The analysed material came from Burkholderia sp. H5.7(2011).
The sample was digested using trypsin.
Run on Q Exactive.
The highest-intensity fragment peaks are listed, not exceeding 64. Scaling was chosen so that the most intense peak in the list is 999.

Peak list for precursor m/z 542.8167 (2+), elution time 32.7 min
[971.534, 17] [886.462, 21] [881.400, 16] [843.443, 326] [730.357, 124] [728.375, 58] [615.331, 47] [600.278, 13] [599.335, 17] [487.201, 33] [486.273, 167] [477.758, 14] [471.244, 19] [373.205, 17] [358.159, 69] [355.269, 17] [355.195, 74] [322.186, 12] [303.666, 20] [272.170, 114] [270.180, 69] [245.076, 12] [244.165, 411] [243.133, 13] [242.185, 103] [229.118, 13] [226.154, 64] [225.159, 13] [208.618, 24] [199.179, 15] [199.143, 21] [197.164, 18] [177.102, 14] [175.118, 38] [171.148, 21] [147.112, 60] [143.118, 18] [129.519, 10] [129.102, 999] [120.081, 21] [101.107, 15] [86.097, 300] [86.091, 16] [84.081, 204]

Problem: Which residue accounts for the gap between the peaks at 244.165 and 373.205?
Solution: Gap: 129.040 | Match: glutamate (E) | Residue mass: 129.043

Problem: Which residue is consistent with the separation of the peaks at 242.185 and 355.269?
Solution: Gap of 113.084 observed, consistent with residue mass 113.084 for leucine or isoleucine (L/I).

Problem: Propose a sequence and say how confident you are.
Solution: IKLDEIEPK - secure

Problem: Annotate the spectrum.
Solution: 84.08 = immonium K-NH3, 86.10 = immonium L/I, 101.11 = immonium K, 129.10 = y(1)-H2O+, 147.11 = y(1)+, 225.16 = b(2)-NH3+, 226.15 = y(2)-H2O+, 229.12 = LD internal, 242.19 = b(2)+, 243.13 = EI internal, 244.17 = y(2)+, 245.08 = DE internal, 355.20 = y(3)-H2O+, 355.27 = b(3)+, 358.16 = LDE internal, 373.21 = y(3)+, 471.24 = LDEI internal, 477.76 = y(8)-NH3++, 486.27 = y(8)++, 487.20 = DEIE internal, 599.34 = b(5)+, 615.33 = y(5)+, 730.36 = y(6)+, 843.44 = y(7)+, 971.53 = y(8)+

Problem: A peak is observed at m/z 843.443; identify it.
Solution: The signal at m/z 843.443 corresponds to y(7)+, namely the last 7 residues (LDEIEPK), charge 1+.

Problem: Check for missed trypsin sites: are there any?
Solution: 1, on the C-terminal side of K2.